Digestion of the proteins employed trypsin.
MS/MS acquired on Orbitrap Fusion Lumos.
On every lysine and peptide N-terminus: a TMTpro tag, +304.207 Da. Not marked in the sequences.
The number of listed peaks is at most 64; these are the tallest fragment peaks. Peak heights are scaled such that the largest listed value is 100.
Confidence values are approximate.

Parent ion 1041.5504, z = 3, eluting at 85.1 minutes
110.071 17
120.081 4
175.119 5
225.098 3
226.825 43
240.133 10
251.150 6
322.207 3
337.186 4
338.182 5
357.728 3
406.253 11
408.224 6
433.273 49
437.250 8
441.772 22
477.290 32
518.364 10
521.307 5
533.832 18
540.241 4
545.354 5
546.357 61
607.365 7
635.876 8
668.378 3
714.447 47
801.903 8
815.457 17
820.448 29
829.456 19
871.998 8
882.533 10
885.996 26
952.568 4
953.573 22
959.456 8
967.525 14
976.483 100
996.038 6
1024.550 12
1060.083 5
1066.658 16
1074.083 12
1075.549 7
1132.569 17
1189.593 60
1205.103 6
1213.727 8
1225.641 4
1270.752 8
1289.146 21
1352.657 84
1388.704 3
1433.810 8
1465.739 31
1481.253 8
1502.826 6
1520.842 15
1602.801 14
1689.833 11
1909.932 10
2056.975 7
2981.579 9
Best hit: QIPAPAALFGYSHLYGGVPGGQAEYVR
Reliability: 0.99
Precursor mass error: -0.5 ppm | Bonds covered: 18 of 26 | Measured neutral mass: 3121.629 Da | Order not fixed by the main ion series: P3-A4, P5-A6, P19-E24, Y25-V26
Peak annotations: 110.07 H immonium, 120.08 F immonium, 175.12 y1+, 225.10 internal SH, 240.13 internal APA, 251.15 internal HL, 337.19 internal PAPA, 338.18 internal SHL, 408.22 internal PAPAA, 433.27 b1+, 437.25 y3+, 518.36 a2+, 521.31 internal PAPAAL, 540.24 internal PGGQAE, 546.36 b2+, 714.45 b4+, 801.90 y15++, 820.45 b13-H2O++, 829.46 b13++, 882.53 b6+, 886.00 b14++, 953.57 b7+, 959.46 y9-NH3+, 967.53 b15++, 976.48 y9+, 996.04 b16++, 1024.55 b17++, 1066.66 b8+, 1074.08 b18++, 1075.55 y10+, 1132.57 y11+, 1189.59 y12+, 1205.10 y23++, 1213.73 b9+, 1270.75 b10+, 1289.15 y25++, 1352.66 y13+, 1433.81 b11+, 1465.74 y14+, 1502.83 b12-H2O+, 1520.84 b12+, 1602.80 y15+, 1689.83 y16+, 1909.93 y18+, 2056.98 y19+